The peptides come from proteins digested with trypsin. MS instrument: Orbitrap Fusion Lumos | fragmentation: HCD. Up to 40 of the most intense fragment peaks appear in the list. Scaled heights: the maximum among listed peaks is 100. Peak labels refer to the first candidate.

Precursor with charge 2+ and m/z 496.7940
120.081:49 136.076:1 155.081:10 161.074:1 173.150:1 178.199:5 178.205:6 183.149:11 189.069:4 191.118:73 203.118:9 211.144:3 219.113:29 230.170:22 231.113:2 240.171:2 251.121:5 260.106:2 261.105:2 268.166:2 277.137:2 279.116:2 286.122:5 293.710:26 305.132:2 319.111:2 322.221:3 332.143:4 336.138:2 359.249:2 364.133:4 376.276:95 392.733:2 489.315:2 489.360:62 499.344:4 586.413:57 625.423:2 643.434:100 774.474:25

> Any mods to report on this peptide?
Yes, modified as follows: a TMT 6/10/11-plex tag on K7.

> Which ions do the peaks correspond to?
* 643.434 = y4
* 376.276 = y1
* 191.118 = a2
* 489.360 = y2
* 586.413 = y3
* 120.081 = Imm-F
* 219.113 = b2
* 774.474 = y5
* 230.170 = tag ion
* 183.149 = int PL-CO
* 155.081 = int GP
* 251.121 = int FM-CO
* 286.122 = int MGP
* 332.143 = b3-H2O
* 189.069 = int MG
* 322.221 = y4++
* 211.144 = int PL
* 268.166 = int GPL
* 625.423 = y4-H2O
* 336.138 = int FMG
* 279.116 = int FM
* 359.249 = y1-NH3
* 161.074 = int MG-CO

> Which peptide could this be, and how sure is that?
AFMGPLK[+229.1629]
Certainty: firm

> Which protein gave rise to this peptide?
Large ribosomal subunit protein uL3 (Rpl3, P27659), residues 387 to 393.

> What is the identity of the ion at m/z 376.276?
At m/z 376.276: y1, corresponding to the last residue (K), charge 1+.